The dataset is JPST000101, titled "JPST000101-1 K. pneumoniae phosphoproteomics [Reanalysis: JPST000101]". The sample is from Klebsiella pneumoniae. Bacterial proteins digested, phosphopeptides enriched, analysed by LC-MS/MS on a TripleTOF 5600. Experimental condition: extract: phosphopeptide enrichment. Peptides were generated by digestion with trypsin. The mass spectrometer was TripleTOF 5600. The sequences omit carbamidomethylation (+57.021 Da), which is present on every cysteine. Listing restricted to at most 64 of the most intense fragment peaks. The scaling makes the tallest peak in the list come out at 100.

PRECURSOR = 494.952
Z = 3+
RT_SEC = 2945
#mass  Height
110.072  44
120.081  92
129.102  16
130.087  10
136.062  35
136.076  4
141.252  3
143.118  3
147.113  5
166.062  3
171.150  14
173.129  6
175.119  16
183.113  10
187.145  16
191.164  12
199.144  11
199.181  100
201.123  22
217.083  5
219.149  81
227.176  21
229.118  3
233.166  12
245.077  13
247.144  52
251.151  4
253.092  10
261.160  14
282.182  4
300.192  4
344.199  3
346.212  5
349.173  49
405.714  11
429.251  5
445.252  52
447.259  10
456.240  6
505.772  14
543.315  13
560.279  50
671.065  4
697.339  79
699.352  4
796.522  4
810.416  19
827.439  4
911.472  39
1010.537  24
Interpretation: IIFVVTIHDAQAR (confidence 99%)
Modifications: none
Calculated monoisotopic mass: 1481.8354 Da
Bonds covered: 8 of 12
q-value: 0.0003
Measured neutral mass: 1481.834 Da
Stretches of unproven order: F3-V4, A10-A12
Matched peaks:
y1 175.119
y4 445.252
y5 560.279
y6 697.339
y6(2+) 349.173
y7 810.416
y7(2+) 405.714
y8 911.472
y8(2+) 456.240
y9 1010.537
y9(2+) 505.772
b2 227.176
a2 199.181
int(VV-CO) 171.150
int(VT-CO) 173.129
int(VT-H2O) 183.113
int(VV) 199.144
int(VT) 201.123
int(FV-CO) 219.149
int(IF-CO) 233.166
int(FV) 247.144
int(IH) 251.151
int(HD) 253.092
int(IF) 261.160
int(VVT-H2O) 282.182
int(VVT) 300.192
int(FVV) 346.212
int(FVVT) 447.259
immonium H 110.072
immonium F 120.081